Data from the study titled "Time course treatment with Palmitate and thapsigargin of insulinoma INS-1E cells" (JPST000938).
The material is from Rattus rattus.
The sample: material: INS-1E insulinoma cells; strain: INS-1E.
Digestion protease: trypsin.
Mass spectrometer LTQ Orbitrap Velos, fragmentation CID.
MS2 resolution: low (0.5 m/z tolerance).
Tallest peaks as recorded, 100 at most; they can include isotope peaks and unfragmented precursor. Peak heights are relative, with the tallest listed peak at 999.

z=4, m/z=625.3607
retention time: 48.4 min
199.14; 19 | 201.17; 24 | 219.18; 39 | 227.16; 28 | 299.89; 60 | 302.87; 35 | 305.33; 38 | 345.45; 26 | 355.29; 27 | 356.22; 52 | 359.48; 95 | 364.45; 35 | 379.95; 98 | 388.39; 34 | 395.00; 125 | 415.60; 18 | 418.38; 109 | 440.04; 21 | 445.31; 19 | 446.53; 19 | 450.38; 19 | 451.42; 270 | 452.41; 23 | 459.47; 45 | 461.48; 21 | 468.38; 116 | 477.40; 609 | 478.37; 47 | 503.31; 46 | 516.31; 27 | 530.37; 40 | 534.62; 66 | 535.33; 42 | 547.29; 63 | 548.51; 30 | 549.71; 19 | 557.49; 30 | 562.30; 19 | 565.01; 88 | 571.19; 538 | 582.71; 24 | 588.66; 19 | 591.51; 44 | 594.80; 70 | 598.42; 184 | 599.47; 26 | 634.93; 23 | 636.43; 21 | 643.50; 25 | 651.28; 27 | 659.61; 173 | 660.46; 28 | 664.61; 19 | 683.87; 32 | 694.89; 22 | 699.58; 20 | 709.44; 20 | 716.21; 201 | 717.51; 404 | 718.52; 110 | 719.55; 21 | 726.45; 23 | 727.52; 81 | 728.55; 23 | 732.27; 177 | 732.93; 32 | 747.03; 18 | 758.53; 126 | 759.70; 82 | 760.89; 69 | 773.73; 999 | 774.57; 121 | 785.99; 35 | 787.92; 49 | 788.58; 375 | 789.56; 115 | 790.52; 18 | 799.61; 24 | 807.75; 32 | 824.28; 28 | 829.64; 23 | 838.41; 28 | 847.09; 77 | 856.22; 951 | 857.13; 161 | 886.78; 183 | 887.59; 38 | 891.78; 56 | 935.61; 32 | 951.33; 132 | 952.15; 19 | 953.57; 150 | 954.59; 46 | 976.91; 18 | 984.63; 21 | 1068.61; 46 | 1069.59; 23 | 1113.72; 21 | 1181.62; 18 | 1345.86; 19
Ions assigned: 451.42: y1; 598.42: y2; 727.52: y3; 953.57: y5; 477.40: y5 2+; 1068.61: y6; 1181.62: y7; 591.51: y7 2+; 807.75: y8 2+; 856.22: y9 2+; 571.19: y9 3+; 891.78: y10 2+; 418.38: b1; 717.51: b4; 359.48: b4 2+; 788.58: b5; 395.00: b5 2+; 659.61: b7 2+; 716.21: b8 2+; 773.73: b9 2+; 886.78: b11 2+; 951.33: b12 2+; 709.44: y3-H2O; 935.61: y5-H2O; 699.58: b4-H2O; 452.41: y1 isotope; 599.47: y2 isotope; 718.52: b4 isotope; 728.55: y3 isotope; 789.56: b5 isotope; 954.59: y5 isotope; 1069.59: y6 isotope
Peptide: (itraq8)-IEGLAPK(itraq8)LDPEEM(ox)K(itraq8)
Estimated confidence: very strong
Modifications: an iTRAQ 8-plex tag on the N-terminus, an iTRAQ 8-plex tag on K7, oxidation on M13 and an iTRAQ 8-plex tag on K14
Molecular formula: C90[13C]21H188N25[15N]3O33S
Calculated monoisotopic mass: 2497.4230 Da
Precursor mass error: -3.7 ppm
Intensity explained: 68%
Protein match: RCG54790, isoform CRA_c (Tomm5, A6IJ86)
Position in protein: 4-17
Neutral mass: 2497.414 Da
Residues the ladder does not order: E2-L4, P10-E11